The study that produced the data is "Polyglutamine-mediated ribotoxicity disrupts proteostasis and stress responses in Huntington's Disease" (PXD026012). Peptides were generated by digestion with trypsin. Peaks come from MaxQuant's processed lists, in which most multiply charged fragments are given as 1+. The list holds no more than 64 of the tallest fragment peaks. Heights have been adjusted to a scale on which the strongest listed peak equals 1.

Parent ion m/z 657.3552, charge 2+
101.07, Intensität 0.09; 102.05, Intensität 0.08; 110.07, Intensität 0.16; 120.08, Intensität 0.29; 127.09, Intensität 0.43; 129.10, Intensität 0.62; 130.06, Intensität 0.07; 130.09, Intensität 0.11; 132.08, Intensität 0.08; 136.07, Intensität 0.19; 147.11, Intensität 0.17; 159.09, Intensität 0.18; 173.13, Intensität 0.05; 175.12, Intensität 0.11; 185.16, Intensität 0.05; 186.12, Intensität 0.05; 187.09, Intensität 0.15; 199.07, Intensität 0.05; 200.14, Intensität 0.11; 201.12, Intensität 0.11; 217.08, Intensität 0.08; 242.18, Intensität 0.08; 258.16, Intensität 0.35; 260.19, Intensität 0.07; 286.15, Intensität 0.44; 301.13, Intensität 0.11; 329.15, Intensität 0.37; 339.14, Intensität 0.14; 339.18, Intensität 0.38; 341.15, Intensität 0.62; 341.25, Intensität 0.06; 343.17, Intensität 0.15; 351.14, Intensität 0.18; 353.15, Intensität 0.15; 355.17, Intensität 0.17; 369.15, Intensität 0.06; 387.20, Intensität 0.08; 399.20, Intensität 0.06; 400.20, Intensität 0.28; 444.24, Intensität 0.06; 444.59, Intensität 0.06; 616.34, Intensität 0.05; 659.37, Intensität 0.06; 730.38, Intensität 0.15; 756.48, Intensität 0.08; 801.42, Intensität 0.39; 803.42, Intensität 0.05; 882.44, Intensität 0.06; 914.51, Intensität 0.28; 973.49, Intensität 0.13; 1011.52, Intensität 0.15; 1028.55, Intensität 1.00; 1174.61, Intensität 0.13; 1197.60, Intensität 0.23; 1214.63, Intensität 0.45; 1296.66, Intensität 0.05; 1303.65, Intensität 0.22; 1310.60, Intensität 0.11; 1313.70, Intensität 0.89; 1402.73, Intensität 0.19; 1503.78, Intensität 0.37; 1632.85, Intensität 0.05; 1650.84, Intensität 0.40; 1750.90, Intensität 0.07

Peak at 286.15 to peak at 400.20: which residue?
The two peaks differ by 114.05; this matches asparagine (N), residue mass 114.04.

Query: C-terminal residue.
It is lysine (K).

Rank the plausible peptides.
  VWNLANC[+57.0215]K[+68.0262]LK (prob. 90%)

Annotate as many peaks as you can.
129.10 y1-18
130.09 y1-17
147.11 y1
159.09 Imm-W
242.18 y2-18
258.16 a2
260.19 y2
286.15 b2
400.20 b3
616.34 y4
730.38 y5
801.42 y6
914.51 y7
1011.52 y8-17
1028.55 y8
1197.60 y9-17
1214.63 y9
1313.70 parent